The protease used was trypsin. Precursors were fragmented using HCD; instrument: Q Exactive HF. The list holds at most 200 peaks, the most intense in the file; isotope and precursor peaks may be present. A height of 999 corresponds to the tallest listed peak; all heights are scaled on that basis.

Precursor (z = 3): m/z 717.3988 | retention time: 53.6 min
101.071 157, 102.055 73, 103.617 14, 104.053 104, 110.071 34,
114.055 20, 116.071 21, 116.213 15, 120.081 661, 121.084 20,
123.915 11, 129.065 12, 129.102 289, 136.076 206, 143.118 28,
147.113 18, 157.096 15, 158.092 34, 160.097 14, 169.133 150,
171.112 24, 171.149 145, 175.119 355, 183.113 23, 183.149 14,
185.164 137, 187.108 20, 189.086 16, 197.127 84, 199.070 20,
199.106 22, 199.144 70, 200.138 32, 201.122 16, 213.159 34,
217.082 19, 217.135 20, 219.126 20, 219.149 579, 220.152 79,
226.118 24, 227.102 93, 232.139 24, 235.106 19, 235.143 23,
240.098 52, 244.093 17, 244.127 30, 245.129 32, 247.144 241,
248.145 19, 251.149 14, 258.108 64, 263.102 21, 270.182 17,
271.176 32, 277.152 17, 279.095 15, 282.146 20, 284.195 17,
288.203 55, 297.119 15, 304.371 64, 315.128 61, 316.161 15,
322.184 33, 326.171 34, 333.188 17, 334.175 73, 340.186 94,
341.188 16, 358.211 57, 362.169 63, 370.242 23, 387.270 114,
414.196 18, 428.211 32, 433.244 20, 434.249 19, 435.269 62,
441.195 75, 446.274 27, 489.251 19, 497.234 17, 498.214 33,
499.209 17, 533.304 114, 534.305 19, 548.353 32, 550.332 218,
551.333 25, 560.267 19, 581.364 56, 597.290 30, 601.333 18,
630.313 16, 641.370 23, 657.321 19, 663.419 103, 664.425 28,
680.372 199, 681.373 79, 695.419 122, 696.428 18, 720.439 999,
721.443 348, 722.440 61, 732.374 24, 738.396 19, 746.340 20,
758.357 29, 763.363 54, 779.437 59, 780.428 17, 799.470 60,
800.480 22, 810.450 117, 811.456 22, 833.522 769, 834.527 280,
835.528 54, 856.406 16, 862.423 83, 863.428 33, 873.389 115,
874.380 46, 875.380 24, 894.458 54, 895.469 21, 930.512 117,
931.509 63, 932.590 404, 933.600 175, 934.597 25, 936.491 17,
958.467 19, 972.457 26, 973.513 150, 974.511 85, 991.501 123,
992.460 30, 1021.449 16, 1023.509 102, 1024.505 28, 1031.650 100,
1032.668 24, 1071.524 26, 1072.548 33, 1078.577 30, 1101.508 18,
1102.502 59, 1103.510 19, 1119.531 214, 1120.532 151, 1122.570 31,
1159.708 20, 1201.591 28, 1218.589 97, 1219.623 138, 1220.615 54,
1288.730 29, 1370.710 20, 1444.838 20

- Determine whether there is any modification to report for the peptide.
  No, nothing to report.

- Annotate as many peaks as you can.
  {"175.119": "y1 +R", "288.203": "y2 +I", "387.270": "y3 +V", "550.332": "y4 +Y", "663.419": "y5 +L", "720.439": "y6 +G", "833.522": "y7 +L", "932.590": "y8 +V", "1031.650": "y9 +V", "1159.708": "y10 +Q", "1444.838": "y13 +GVE", "247.144": "b2 +VF", "362.169": "b3 +D", "763.363": "b7", "862.423": "b8 +V", "1119.531": "b10 +EQ", "560.267": "b10²⁺", "1218.589": "b11 +V", "158.092": "y1-NH3", "271.176": "y2-NH3", "370.242": "y3-NH3", "533.304": "y4-NH3", "746.340": "b7-NH3", "1101.508": "b10-H2O", "1102.502": "b10-NH3", "219.149": "a2", "334.175": "a3", "129.102": "int(GV-CO)", "143.118": "int(LG-CO)", "157.096": "int(GV)", "171.112": "int(LG)", "171.149": "int(VV-CO)", "185.164": "int(VL-CO)", "189.086": "int(DT-CO)", "199.070": "int(DT-H2O)", "199.144": "int(VV)", "213.159": "int(VL)", "217.082": "int(DT)", "235.106": "int(FD-CO)", "240.098": "int(EQ-H2O)", "244.127": "int(DK)", "258.108": "int(EQ)", "263.102": "int(FD)", "270.182": "int(VLG)", "277.152": "int(LY)", "284.195": "int(LGL)", "414.196": "int(GVEQ)", "433.244": "int(GLYV)", "101.071": "immonium Q", "102.055": "immonium E", "120.081": "immonium F", "136.076": "immonium Y", "121.084": "immonium F iso1", "220.152": "a2 iso1", "248.145": "b2 iso1", "534.305": "y4-NH3 iso1", "551.333": "y4 iso1", "664.425": "y5 iso1", "721.443": "y6 iso1", "722.440": "y6 iso2", "834.527": "y7 iso1", "835.528": "y7 iso2", "863.428": "b8 iso1", "933.600": "y8 iso1", "934.597": "y8 iso2", "1103.510": "b10-NH3 iso1", "1120.532": "b10 iso1"}

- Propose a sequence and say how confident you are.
  VFDTDKGVEQVVLGLYVIR
Est. probability: 0.99

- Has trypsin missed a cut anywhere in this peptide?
  It contains 1, located after K6.

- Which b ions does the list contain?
  b2, b3, b7, b8, b10 and b11.

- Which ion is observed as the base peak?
  m/z 720.439: y6, the last 6 residues (GLYVIR), charge 1+.

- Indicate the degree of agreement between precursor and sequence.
  Since the calculated m/z is 717.4000, the error works out to -1.7 ppm.